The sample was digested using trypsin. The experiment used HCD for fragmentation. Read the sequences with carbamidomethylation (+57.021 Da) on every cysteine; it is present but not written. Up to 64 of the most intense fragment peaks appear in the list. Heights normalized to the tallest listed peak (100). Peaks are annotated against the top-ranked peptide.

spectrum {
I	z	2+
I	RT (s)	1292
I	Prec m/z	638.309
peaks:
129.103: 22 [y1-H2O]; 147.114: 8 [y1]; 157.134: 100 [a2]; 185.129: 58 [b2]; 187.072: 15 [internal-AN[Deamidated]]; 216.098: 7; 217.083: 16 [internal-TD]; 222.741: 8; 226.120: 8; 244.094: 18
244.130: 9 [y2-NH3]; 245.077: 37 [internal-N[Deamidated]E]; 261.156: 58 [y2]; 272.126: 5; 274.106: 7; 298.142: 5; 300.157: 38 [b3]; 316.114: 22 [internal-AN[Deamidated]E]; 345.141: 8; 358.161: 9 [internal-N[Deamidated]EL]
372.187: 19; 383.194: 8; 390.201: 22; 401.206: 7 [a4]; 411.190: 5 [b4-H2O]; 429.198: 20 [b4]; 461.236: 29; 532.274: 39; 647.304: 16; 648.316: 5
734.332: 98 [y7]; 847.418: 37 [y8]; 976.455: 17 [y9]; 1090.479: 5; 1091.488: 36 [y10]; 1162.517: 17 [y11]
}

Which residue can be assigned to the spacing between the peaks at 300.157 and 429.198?
A residue mass of 129.043, that of glutamate (E), matches the observed gap of 129.041.

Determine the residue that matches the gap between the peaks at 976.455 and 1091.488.
Measured gap 115.033 versus residue mass 115.027: a match to asparagine (N) with deamidation.

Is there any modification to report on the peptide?
The answer is yes: deamidation on N3.

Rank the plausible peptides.
LAN[Deamidated]ELTDAADNK, 0.99

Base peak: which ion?
m/z 157.134 represents a2, namely the first 2 residues (LA), charge 1+, minus CO.

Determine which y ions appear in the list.
y1, y2, y7, y8, y9, y10 and y11.

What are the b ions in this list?
b2, b3 and b4.